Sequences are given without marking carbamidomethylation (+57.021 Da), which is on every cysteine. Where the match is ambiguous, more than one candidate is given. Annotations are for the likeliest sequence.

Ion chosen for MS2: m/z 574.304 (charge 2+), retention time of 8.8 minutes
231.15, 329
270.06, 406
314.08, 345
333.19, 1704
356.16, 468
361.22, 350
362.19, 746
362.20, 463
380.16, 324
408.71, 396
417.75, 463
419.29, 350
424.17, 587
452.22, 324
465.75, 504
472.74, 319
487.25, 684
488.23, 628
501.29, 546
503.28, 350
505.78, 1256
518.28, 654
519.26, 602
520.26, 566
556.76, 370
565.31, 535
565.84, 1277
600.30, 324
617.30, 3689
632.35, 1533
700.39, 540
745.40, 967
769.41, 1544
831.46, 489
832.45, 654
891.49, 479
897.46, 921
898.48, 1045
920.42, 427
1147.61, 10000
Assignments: {"y3": 333.19, "y5": 519.26, "y6": 632.35, "y7": 769.41, "y8": 897.46, "y9++": 505.78, "b6": 700.39, "b9++": 487.25, "b3-NH3": 362.19, "parent-H2O++": 565.31, "parent": 1147.61}
Candidate: HLQHLADGTR, probability 0.99
Formula: C48H78N18O15; Backbone bonds with an ion: 8 of 9; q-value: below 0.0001

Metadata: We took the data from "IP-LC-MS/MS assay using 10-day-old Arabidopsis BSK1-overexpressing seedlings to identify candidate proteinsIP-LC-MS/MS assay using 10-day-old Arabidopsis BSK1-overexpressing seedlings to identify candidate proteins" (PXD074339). Derived from Arabidopsis thaliana. Proteins were subjected to digestion with trypsin. The spectra come from timsTOF Pro, and fragmentation was by CID.